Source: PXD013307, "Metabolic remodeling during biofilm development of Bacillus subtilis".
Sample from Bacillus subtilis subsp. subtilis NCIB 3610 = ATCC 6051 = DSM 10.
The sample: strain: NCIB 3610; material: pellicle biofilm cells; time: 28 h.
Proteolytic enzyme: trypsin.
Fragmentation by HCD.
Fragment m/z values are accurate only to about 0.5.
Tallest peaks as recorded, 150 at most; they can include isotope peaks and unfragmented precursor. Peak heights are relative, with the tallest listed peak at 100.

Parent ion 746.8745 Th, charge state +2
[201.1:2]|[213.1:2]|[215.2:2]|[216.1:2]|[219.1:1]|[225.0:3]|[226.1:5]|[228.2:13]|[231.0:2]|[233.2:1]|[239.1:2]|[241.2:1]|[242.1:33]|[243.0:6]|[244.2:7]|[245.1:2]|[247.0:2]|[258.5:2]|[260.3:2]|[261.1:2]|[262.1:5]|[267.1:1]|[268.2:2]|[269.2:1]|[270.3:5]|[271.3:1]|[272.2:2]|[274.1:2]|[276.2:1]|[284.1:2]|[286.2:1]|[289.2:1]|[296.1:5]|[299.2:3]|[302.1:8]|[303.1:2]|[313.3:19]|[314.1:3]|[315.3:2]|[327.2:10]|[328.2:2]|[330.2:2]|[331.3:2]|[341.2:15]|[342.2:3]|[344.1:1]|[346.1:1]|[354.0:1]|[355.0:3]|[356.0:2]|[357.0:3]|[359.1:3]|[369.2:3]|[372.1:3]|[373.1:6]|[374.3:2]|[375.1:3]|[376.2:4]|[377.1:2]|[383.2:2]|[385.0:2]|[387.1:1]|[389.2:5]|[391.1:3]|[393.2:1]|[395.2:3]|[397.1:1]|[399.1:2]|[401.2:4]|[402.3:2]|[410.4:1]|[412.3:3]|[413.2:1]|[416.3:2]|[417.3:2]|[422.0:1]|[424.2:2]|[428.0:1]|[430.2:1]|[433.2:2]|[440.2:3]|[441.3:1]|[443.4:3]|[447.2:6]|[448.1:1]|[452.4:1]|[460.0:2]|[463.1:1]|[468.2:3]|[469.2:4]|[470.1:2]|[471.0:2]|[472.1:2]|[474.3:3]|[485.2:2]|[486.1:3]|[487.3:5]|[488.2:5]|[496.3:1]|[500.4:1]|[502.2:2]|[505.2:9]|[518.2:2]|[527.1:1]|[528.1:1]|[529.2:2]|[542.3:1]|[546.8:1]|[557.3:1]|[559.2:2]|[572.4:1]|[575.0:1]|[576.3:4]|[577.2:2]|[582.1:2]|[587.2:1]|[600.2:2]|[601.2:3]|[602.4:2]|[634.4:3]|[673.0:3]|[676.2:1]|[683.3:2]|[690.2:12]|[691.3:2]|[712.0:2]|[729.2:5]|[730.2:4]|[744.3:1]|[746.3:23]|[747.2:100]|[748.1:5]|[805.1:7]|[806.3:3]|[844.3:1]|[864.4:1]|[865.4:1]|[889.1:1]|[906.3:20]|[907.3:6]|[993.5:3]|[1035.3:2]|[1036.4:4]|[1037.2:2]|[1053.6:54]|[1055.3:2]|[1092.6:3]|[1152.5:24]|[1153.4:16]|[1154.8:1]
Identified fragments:
y2 +NR	289.2
y3 +S	376.2
y4 +A	447.2
y5 +E	576.3
y6 +N	690.2
y8 +TD	906.3
y9 +F	1053.6
y10 +V	1152.5
b3 +IGA	242.1
b4 +V	341.2
b5 +V	440.2
b6 +F	587.2
y3-NH3	359.1
y9-NH3	1036.4
a4	313.3
a5	412.3
b5 13C	441.3
y4 13C	448.1
y6 13C	691.3
y8 13C	907.3
y9-NH3 13C	1037.2
y10 13C	1153.4
Call: IGAVVFTDNEASNR
Reliability: very high, 98%
Alternatives: none in contention
Formula: C63H101N19O23
Monoisotopic mass: 1491.7318 Da
Error: +1.8 ppm
Intensity explained: 35%
Bond coverage: 9 of 13
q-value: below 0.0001
Order not shown by the fragments: I1-A3, T7-D8, N13-R14